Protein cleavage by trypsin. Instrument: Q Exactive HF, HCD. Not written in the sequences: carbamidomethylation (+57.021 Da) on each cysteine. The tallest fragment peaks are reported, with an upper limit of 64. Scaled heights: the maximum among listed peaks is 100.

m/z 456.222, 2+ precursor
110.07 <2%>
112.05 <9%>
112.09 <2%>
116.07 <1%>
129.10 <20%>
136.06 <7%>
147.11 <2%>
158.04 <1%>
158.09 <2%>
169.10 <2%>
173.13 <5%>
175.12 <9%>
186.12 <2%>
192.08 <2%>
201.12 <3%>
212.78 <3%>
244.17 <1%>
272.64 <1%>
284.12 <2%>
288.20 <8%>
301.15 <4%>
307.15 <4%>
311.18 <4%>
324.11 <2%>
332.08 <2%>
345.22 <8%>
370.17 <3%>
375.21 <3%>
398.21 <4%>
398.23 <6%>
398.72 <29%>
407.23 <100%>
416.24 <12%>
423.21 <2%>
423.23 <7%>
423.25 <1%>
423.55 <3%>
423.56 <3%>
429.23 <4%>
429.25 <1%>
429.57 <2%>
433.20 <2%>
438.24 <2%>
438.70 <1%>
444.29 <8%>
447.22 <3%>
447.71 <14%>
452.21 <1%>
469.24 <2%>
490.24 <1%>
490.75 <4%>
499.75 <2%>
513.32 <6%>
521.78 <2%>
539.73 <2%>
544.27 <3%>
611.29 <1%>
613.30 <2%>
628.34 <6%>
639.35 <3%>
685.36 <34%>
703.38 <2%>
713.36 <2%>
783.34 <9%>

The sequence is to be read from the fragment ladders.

At charge 2+, a precursor m/z of 456.222 gives a neutral mass of 910.429 Da.

y series (read from the C-terminus; start 19.018, water plus a proton):
y1 175.12: +156.10 = R
y2 288.20: +113.08 = L/I
y3 345.22: +57.02 = G
y4 444.29: +99.07 = V
y5 611.29: +167.00 = S(+79.97)
y7 783.34: +172.05 = a gap that may be D + G (this step gives no order)
Last y ion to MH+: 128.10 = K

Reading the b ions from the N-terminus, with a proton (1.007) as the start:
b2 186.12: +185.11 = a gap that may be G + K (this step gives no order)
b3 301.15: +115.03 = D

The complement of y 783.34 lies 57.02 from b 186.12: G

The spectrum is assigned to KGDS[Phospho]VGLR, calculated mass 910.427 Da. These steps cannot tell L from I.

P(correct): 0.99
Fragment matches:
* 407.23 = precursor-H3PO4++
* 685.36 = y7-H3PO4
* 447.71 = precursor-NH3++
* 175.12 = y1
* 783.34 = y7
* 288.20 = y2
* 444.29 = y4
* 345.22 = y3
* 513.32 = y5-H3PO4
* 628.34 = y6-H3PO4
* 301.15 = b3
* 370.17 = b4-H3PO4
* 639.35 = b7-H3PO4
* 447.22 = precursor-H2O++
* 469.24 = b5-H3PO4
* 186.12 = b2
* 158.09 = y1-NH3
* 112.09 = imm(R-NH3)
* 284.12 = b3-NH3
* 169.10 = b2-NH3
* 611.29 = y5